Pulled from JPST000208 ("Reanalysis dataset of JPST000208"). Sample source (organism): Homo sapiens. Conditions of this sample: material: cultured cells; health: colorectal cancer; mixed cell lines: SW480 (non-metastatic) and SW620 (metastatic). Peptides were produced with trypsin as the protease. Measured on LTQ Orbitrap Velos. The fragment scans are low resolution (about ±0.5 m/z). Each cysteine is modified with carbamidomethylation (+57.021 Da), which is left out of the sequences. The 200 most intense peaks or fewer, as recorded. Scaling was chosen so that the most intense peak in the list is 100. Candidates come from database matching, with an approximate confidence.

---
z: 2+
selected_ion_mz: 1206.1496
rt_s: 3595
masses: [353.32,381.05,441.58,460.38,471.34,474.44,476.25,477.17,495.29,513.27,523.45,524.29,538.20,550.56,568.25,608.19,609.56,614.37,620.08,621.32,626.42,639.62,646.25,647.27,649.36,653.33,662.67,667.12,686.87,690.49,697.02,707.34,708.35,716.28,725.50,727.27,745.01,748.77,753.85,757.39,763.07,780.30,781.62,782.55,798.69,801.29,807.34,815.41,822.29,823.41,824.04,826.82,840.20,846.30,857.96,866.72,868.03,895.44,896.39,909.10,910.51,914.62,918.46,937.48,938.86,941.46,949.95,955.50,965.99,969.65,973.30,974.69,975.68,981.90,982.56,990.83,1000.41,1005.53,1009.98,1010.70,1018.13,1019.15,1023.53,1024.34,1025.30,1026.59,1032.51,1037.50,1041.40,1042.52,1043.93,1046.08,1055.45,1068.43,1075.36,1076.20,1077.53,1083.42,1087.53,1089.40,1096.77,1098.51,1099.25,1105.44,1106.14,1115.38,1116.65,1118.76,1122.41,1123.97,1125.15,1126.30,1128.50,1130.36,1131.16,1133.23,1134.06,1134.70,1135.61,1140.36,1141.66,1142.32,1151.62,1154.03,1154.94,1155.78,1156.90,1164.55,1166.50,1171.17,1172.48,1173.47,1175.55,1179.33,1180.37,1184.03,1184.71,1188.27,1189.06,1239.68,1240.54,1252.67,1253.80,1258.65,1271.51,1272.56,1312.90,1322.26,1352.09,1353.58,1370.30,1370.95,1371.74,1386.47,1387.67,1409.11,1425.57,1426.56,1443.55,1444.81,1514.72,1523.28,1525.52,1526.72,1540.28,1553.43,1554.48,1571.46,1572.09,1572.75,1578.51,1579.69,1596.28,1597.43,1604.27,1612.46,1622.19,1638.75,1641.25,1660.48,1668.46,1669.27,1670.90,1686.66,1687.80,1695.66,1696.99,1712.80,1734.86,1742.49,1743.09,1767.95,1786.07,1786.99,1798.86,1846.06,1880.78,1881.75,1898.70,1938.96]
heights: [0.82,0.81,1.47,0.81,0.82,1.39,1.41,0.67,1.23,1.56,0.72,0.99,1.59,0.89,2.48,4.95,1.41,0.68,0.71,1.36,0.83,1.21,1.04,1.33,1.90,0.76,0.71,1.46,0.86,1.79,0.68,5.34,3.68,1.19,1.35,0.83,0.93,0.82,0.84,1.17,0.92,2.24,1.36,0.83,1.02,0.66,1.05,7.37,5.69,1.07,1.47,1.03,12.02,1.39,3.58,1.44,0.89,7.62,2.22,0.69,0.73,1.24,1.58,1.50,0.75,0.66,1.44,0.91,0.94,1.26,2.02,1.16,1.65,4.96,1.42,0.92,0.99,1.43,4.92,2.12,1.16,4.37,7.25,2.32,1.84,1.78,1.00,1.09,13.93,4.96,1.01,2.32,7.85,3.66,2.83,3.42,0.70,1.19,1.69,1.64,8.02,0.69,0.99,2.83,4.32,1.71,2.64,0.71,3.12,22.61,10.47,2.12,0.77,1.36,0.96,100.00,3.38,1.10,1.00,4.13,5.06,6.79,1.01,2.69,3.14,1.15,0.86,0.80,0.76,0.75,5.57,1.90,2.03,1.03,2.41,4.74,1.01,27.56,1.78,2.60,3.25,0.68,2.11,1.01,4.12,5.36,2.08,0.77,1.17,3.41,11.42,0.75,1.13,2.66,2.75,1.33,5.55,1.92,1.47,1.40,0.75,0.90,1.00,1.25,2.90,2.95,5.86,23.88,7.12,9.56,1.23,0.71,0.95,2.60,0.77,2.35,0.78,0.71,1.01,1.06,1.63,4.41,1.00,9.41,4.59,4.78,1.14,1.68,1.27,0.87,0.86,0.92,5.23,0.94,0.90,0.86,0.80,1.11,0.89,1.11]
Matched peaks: y7 (815.41); y9 (1041.40); y10 (1172.48); y11 (1271.51); y12 (1386.47); y14 (1571.46); y15 (1686.66); y20²⁺ (1105.44); b8 (840.20); b11 (1140.36); b12 (1239.68); b13 (1370.30); b16 (1695.66); b21²⁺ (1133.23); y9-H2O (1023.53); y20-H2O²⁺ (1096.77); b6-H2O (608.19); b7-H2O (707.34); b8-H2O (822.29); b11-H2O (1122.41); b13-NH3 (1353.58); b21-H2O²⁺ (1123.97); b8-H2O 13C (823.41); y9 13C (1042.52); y10 13C (1173.47); y15 13C (1687.80)
Call: SNTPILVDGKDVMPEVNKVLDK
Match confidence: 0.99
Share of listed intensity explained: 45%
Bond coverage: 10 of 21
Source protein: Glucose-6-phosphate isomerase (GPI, P06744)
Neutral mass: 2410.285 Da
Residues the ladder does not order: S1-N2, T3-V7, G9-K10, P14-E15, N17-D21